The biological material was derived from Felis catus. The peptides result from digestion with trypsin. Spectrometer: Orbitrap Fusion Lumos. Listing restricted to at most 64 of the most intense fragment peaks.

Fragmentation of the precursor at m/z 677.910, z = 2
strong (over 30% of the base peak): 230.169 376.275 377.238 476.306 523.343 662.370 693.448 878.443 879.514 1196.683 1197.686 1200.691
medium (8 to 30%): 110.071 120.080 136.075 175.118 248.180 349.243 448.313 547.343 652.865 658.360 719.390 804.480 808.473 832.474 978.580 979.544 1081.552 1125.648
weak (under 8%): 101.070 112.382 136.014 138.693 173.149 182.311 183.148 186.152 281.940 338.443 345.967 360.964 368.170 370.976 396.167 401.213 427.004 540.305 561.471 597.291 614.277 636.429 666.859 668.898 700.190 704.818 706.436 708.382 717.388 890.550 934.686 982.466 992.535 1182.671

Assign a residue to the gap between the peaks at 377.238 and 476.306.
A difference of 99.068 is observed; it matches valine (V), residue mass 99.068.

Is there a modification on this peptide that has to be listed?
Modified: yes (a TMT 6/10/11-plex tag on the N-terminus and a TMT 6/10/11-plex tag on K8).

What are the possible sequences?
[TMT6plex]-FVADGIFK[TMT6plex], 0.99

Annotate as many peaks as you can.
immonium F = 120.080 | tag ion = 230.169 | a1 = 349.243 | y1 = 376.275 | b1 = 377.238 | a2 = 448.313 | b2 = 476.306 | y2 = 523.343 | b3 = 547.343 | y3 = 636.429 | b4 = 662.370 | p-H2O++ = 668.898 | y4 = 693.448 | b5 = 719.390 | a6 = 804.480 | y5 = 808.473 | b6 = 832.474 | y6 = 879.514 | y7 = 978.580 | b7 = 979.544

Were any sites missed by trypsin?
No site was missed.